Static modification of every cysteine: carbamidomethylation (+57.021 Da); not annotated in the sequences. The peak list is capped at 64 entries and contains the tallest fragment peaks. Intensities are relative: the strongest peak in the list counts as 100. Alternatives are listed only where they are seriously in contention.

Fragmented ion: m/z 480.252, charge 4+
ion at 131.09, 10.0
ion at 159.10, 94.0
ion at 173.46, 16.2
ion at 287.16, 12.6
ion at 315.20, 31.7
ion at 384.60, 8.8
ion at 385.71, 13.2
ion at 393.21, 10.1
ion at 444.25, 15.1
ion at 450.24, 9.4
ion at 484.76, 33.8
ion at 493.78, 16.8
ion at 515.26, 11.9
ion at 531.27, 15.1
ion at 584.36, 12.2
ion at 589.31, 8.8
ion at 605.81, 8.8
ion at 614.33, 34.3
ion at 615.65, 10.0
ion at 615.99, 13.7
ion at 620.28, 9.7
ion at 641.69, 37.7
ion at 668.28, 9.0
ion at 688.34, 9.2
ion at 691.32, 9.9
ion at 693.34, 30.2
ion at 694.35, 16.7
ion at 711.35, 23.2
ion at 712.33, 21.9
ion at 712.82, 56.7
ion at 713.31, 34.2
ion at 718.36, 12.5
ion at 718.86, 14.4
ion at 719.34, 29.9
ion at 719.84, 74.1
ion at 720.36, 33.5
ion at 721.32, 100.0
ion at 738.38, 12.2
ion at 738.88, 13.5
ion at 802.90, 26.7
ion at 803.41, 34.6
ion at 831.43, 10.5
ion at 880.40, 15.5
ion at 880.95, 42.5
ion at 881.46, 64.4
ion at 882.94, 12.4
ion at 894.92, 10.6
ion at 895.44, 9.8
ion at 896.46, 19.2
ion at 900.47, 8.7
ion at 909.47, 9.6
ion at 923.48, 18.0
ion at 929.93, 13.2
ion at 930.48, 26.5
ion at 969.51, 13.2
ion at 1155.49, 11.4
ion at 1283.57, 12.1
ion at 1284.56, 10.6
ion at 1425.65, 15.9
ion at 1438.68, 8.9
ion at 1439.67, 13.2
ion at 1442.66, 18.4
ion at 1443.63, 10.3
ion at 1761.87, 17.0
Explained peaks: 159.10 z1+, 315.20 z2+, 444.25 z3+, 531.27 z4+, 881.46 z8+, 484.76 z9++, 615.65 z18+++, 738.38 c16++, 802.90 c17++, 880.95 c18++, 969.51 z9+H+, 615.99 z18+++ iso1, 738.88 c16++ iso1, 803.41 c17++ iso1
Proposed peptides: {"GSPTPSPRPGSPVPGSERR": "90%"}
Modified residues: none | Formula: C80H132N28O27 | Monoisotopic mass: 1916.9817 Da | Intensity explained: 30% | Bonds covered: 7 of 18 | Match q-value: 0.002 | Protein: GAS2-like protein 1 (Gas2l1, Q8JZP9) | Measured neutral mass: 1916.979 Da | Order not shown by the fragments: S2-G10, P12-G15

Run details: Species of origin: Mus musculus. Sample conditions: run type: fraction series; strain: C57BL/6; material: hippocampus; extract: synaptosome fraction; treatment: DSSO cross-linking; fraction: SCX fraction 18. Cleavage enzyme: trypsin. Acquisition: ETD on LTQ Orbitrap Elite.